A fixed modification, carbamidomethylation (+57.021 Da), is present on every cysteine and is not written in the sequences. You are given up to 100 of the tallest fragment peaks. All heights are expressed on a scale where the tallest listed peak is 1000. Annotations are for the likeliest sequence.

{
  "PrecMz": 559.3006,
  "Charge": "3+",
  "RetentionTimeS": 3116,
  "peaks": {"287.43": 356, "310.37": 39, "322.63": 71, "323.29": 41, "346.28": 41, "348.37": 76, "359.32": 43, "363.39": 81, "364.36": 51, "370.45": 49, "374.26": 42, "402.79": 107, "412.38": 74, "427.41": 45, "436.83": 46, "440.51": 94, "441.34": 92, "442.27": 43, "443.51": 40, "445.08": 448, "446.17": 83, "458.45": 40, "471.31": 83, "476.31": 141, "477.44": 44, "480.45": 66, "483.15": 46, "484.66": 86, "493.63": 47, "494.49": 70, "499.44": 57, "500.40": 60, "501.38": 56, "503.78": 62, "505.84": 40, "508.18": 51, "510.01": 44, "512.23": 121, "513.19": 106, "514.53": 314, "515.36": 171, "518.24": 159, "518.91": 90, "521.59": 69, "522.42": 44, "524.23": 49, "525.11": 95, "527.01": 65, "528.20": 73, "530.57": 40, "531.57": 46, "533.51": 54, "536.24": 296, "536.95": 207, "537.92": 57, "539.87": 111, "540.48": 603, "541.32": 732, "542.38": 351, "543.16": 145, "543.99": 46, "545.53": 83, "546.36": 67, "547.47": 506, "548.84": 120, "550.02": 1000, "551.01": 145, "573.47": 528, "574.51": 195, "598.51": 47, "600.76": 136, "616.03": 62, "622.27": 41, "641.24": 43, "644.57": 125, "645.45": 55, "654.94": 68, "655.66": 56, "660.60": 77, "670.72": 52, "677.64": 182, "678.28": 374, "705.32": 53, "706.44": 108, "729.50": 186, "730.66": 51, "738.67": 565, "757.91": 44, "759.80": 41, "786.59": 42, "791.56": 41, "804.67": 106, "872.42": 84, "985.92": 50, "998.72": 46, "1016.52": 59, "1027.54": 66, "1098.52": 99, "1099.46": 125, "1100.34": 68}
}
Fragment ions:
mz,ion
402.79,y8++
476.31,y4+
477.44,y4+ isotope
547.47,y5+
600.76,b13++
729.50,y15-H2O++
738.67,y15++
872.42,b9+
Assignment: SLSSLGDVISGLAQNSK
Reliability: 0.85
Competing matches: another sequence or form 0.15
Modified residues: none
Error: +0.7 ppm
Share of listed intensity explained: 14%
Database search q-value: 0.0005
Source protein: Kinesin-like protein (Tb10.61.1750, Q388B7)
Protein positions: 743-759

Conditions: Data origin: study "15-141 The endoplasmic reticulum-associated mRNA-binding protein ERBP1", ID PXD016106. Sample: Trypanosoma brucei. The sample: material: bloodstream-form cells, affinity-purified protein complexes; extract: tandem affinity purification eluate. The digest was prepared with trypsin. For these measurements the instrument was LTQ Orbitrap and fragmentation was done by CID. Fragment masses are of low resolution, good to about 0.5 m/z.